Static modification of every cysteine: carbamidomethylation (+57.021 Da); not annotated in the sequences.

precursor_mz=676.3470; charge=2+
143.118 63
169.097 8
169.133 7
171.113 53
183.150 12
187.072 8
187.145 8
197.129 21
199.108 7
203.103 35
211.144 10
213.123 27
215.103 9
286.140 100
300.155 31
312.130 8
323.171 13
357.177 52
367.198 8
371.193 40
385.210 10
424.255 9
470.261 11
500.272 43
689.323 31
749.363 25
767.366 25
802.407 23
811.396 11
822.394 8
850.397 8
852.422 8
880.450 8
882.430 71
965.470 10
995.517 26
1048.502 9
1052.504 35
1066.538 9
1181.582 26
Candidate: AVDALASSHPLSSP
Posterior probability: 0.99
Mods: none
Chemical formula: C58H94N16O21
Precursor mass error: +1.1 ppm
Source protein: Aminopeptidase N (Anpep, P97449)
Protein positions: 444-457
Measured neutral mass: 1350.679 Da
Residues the ladder does not order: A1-V2, S7-H9, P10-S12, S13-P14
Peak assignments: 143.118 a2, 171.113 b2, 183.150 internal PL-CO, 187.072 internal DA, 203.103 y2, 211.144 internal PL, 215.103 internal VD, 286.140 b3, 300.155 internal DAL, 312.130 internal SSH, 357.177 b4, 371.193 internal DALA, 385.210 y4-H2O, 470.261 b5, 500.272 y5, 811.396 y8, 852.422 b9, 882.430 y9, 995.517 y10, 1181.582 y12

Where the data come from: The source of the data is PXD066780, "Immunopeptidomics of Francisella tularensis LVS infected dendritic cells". The experiment did not involve protease digestion of the sample. Which instrument? Q Exactive.